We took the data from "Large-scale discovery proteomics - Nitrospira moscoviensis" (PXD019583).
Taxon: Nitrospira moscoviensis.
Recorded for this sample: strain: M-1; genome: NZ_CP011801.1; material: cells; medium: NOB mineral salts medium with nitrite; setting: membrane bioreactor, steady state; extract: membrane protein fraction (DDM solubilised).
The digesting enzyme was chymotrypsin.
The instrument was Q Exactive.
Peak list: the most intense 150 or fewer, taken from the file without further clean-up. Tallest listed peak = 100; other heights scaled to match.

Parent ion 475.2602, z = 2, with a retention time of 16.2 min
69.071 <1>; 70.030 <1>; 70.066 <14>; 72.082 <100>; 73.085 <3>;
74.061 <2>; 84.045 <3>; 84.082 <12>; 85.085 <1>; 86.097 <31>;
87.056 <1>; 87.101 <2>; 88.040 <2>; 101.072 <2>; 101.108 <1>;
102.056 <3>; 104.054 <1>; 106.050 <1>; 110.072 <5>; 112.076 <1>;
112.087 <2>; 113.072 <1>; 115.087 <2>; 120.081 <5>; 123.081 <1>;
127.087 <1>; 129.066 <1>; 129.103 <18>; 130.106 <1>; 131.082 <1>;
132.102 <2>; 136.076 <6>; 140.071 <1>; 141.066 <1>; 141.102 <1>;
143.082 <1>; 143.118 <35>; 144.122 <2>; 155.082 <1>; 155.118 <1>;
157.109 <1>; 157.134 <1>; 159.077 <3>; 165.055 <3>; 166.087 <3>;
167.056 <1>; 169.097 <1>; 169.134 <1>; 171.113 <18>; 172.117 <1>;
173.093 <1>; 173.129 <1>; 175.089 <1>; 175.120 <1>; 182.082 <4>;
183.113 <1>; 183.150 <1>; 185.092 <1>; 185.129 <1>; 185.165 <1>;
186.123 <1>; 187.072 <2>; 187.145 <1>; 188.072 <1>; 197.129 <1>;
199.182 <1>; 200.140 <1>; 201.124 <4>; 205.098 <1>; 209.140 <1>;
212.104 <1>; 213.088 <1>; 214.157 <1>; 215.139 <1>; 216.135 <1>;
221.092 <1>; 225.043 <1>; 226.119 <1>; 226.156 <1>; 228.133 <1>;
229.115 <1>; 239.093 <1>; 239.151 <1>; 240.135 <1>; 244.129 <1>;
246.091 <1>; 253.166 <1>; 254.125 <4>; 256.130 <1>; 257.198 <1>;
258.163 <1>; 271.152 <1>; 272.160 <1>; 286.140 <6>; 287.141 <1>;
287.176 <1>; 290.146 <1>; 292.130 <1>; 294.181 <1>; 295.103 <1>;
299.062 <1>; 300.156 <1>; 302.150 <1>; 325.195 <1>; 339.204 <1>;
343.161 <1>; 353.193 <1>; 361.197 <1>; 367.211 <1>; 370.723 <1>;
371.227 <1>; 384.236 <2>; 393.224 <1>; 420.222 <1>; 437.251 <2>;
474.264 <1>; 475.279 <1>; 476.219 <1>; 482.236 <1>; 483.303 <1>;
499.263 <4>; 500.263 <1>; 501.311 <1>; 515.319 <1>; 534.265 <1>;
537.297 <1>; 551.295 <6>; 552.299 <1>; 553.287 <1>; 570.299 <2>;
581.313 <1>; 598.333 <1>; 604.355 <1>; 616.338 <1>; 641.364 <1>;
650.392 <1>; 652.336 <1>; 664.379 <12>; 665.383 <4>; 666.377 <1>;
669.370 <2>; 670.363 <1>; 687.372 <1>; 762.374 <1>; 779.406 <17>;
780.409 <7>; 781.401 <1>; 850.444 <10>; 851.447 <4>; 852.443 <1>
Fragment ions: 72.08: imm V, 73.09: imm V isotope, 86.10: imm L/I, 87.06: imm N, 87.10: imm L/I isotope, 88.04: imm D, 112.09: imm R-NH3, 136.08: imm Y, 143.12: a2, 144.12: a2 isotope, 159.08: int AD-CO, 171.11: b2, 172.12: b2 isotope, 182.08: y1, 187.07: int AD, 200.14: int LN-CO, 228.13: int LN, 271.15: int NR, 286.14: b3, 287.14: b3 isotope, 300.16: int ADL, 343.16: int DLN, 384.24: int LNR, 420.22: y3-NH3, 437.25: y3, 483.30: int LNRV, 499.26: int DLNR, 500.26: int DLNR isotope, 534.27: y4-NH3, 551.30: y4, 552.30: y4 isotope, 664.38: y5, 665.38: y5 isotope, 669.37: b6, 762.37: y6-NH3, 779.41: y6, 780.41: y6 isotope, 850.44: y7, 851.45: y7 isotope, 852.44: y7 2nd isotope
Possible peptides: {"VADLNRVY": "very high, 99%"}
Molecular formula: C42H68N12O13; Monoisotopic mass: 948.5029 Da; Matched intensity: 66%; Bond coverage: 7 of 7; Protein match: 1,4-alpha-glucan branching enzyme GlgB (glgB, A0A0K2GH17)